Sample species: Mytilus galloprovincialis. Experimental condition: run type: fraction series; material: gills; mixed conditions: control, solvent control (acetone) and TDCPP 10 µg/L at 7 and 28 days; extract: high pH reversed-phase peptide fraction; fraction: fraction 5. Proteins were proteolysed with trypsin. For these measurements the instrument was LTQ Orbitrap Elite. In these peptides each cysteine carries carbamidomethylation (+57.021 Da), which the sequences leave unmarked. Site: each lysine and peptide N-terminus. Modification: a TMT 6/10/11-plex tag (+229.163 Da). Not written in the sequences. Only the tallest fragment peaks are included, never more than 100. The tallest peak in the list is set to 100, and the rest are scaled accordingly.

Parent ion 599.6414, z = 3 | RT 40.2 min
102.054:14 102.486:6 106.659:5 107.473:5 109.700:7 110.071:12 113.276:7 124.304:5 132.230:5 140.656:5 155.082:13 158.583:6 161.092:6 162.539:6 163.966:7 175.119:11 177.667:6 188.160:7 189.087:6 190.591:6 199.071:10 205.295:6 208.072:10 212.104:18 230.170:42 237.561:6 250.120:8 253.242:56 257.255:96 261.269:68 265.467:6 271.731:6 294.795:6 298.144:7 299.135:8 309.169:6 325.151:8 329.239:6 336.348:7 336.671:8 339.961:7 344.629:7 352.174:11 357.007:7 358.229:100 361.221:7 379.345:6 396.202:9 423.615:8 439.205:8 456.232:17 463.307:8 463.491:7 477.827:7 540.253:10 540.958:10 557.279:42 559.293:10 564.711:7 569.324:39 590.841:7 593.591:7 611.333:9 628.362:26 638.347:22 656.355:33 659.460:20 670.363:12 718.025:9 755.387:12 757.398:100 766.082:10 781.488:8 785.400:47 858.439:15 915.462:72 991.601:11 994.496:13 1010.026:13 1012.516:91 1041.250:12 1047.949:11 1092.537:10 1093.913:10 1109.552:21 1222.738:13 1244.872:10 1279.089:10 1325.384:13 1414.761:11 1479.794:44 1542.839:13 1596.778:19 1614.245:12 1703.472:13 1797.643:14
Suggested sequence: QPNSEPGTSITSHGR, probability 99%
Modified residues: only the fixed ones | Monoisotopic mass: 1795.9016 Da | Matched intensity: 50% | Backbone bonds with an ion: 11 of 14 | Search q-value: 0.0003 | Source protein: Transglutaminase 1 (MGAL_10B017019, A0A8B6CK43) | Position in protein: 45-59 | Observed mass: 1795.902 Da
Peak assignments: 175.119 is y1; 456.232 is y4; 557.279 is y5; 670.363 is y6; 757.398 is y7; 858.439 is y8; 915.462 is y9; 1012.516 is y10; 358.229 is b1; 569.324 is b3; 656.355 is b4; 785.400 is b5; 352.174 is y3-NH3; 439.205 is y4-NH3; 540.253 is y5-NH3; 994.496 is y10-H2O; 638.347 is b4-H2O; 1109.552 is b9-H2O; 628.362 is a4; 155.082 is int(PG); 161.092 is int(TS-CO); 189.087 is int(TS); 212.104 is int(PN); 299.135 is int(PNS); 102.054 is imm E; 110.071 is imm H; 230.170 is intact tag